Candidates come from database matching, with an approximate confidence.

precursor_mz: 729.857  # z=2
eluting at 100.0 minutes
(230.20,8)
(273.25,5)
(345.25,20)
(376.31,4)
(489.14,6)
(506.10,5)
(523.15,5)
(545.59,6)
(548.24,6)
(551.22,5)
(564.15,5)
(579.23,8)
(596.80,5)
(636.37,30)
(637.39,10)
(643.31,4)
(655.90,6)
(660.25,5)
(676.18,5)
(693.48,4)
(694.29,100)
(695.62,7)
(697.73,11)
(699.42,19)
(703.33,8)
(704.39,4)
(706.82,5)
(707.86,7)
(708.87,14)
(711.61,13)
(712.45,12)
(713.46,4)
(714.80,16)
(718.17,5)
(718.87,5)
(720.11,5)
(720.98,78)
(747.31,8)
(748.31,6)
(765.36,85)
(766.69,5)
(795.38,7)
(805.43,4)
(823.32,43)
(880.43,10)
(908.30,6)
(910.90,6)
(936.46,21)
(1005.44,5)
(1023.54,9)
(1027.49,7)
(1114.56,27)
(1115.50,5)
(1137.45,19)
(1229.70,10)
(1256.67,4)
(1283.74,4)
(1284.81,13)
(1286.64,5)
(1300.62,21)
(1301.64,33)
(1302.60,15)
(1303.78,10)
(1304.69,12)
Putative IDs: {"[TMT6plex]-N[Deamidated]SFDEISNFR": "99%"}
Chemical formula: C61[13C]4H96N15[15N]O22
Calculated monoisotopic mass: 1457.6990 Da
Intensity explained: 59%
Organism: Paratrimastix pyriformis
Residues whose order the peaks leave open: F9-R10
Assignments: {"694.29": "b4", "765.36": "y6", "720.98": "prec-18^2", "823.32": "b5", "636.37": "y5", "1114.56": "y9", "936.46": "b6", "345.25": "b1", "1137.45": "b8", "880.43": "y7", "637.39": "y5+i", "1023.54": "b7", "747.31": "y6-18", "579.23": "b3", "1027.49": "y8", "795.38": "a5", "1005.44": "b7-18", "523.15": "y4", "551.22": "a3", "1115.50": "y9+i", "805.43": "b5-18", "1256.67": "a9"}

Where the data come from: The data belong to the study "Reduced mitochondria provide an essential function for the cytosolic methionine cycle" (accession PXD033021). Species sampled: Paratrimastix pyriformis. Experimental condition: material: cells; tmt channels: differential centrifugation subcellular fractions (LOPIT). Proteins were digested with trypsin. Spectra were recorded on Orbitrap Fusion using CID fragmentation. Fragment tolerance: 0.5 m/z.